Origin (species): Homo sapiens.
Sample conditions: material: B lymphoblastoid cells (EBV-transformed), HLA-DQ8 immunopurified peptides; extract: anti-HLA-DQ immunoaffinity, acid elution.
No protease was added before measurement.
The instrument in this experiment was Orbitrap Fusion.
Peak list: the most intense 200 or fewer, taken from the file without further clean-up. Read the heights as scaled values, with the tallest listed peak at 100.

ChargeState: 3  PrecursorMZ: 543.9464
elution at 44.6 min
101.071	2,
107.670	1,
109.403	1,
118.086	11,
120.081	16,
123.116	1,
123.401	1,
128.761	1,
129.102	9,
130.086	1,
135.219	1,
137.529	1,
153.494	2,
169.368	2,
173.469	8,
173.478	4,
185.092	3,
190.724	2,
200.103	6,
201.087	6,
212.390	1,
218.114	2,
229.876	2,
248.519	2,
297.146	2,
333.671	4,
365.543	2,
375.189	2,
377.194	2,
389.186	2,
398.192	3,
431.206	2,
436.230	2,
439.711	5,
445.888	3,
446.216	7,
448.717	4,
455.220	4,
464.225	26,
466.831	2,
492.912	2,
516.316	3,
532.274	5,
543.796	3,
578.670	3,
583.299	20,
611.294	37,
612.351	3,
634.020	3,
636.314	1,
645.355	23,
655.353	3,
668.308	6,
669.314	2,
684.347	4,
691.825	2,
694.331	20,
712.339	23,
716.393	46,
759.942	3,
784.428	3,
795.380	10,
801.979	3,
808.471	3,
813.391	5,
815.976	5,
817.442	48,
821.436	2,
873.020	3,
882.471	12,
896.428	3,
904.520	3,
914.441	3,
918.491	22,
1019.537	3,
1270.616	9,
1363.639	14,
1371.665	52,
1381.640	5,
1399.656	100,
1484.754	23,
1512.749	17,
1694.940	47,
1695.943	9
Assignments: 118.09 y1, 516.32 y4, 645.36 y5, 716.39 y6, 817.44 y7, 918.49 y8, 1019.54 y9, 377.19 b3, 464.23 b4, 611.29 b5, 712.34 b6, 813.39 b7, 914.44 b8, 1270.62 b11, 1399.66 b12, 1512.75 b13, 446.22 b4-18, 297.15 b5-18^2+, 694.33 b6-18, 795.38 b7-18, 398.19 b7-18^2+, 896.43 b8-18, 448.72 b8-18^2+, 1381.64 b12-18, 691.83 b12-17^2+, 436.23 a4, 583.30 a5, 684.35 a6, 1371.67 a12, 1484.75 a13, 201.09 internal AE, 375.19 internal TTTA, 120.08 immonium F
Peptide candidates:
1. RGYSFTTTAEREIV, probability 0.99
PTMs: none; Calculated mass: 1628.8158 Da; Precursor error: +0.9 ppm; Intensity explained: 72%; Bond coverage: 11 of 13; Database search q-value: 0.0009; Neutral mass: 1628.817 Da